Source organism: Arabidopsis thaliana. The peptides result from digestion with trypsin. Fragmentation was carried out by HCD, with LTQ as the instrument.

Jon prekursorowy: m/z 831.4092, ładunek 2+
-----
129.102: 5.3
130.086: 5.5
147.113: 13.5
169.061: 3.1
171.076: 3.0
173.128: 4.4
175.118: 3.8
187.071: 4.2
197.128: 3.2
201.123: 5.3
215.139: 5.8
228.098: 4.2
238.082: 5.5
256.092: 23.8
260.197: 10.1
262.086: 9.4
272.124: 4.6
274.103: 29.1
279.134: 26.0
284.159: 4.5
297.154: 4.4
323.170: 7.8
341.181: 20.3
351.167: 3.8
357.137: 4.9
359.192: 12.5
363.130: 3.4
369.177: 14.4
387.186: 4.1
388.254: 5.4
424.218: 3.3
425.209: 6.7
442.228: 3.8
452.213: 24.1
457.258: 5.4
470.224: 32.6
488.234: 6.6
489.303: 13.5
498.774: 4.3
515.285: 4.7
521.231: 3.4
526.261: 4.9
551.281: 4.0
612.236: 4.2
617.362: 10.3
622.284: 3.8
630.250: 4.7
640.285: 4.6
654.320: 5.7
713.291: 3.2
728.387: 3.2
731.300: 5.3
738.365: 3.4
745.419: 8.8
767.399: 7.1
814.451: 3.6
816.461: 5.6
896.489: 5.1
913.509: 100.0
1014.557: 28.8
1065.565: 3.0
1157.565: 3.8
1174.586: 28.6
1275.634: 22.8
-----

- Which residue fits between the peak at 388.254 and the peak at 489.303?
  The gap comes to 101.049. The residue that fits is threonine (T), residue mass 101.048.

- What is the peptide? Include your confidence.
  * EGSLTC(+57.02)TPAQQTQIK (prob. 0.99)

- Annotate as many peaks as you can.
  [(129.102, "y1-H2O+"), (130.086, "y1-NH3+"), (147.113, "y1+"), (169.061, "b2-H2O+"), (173.128, "internal SL-CO"), (187.071, "b2+"), (197.128, "internal LT-H2O"), (201.123, "internal SL"), (215.139, "internal LT"), (256.092, "b3-H2O+"), (260.197, "y2+"), (262.086, "internal TC(+57.02)"), (274.103, "b3+"), (297.154, "internal PAQ"), (359.192, "a4+"), (363.130, "internal TC(+57.02)T"), (369.177, "b4-H2O+"), (387.186, "b4+"), (388.254, "y3+"), (457.258, "y8++"), (470.224, "b5-H2O+"), (488.234, "b5+"), (489.303, "y4+"), (498.774, "y9-H2O++"), (526.261, "internal PAQQT"), (617.362, "y5+"), (630.250, "b6-H2O+"), (654.320, "internal PAQQTQ"), (728.387, "y6-NH3+"), (731.300, "b7-H2O+"), (745.419, "y6+"), (816.461, "y7+"), (896.489, "y8-NH3+"), (913.509, "y8+"), (1014.557, "y9+"), (1157.565, "y10-NH3+"), (1174.586, "y10+"), (1275.634, "y11+")]

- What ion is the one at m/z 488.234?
  The ion b5+ accounts for m/z 488.234: the first 5 residues (EGSLT), charge 1+.

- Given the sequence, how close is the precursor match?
  Computed m/z 831.4118, giving -3.1 ppm error.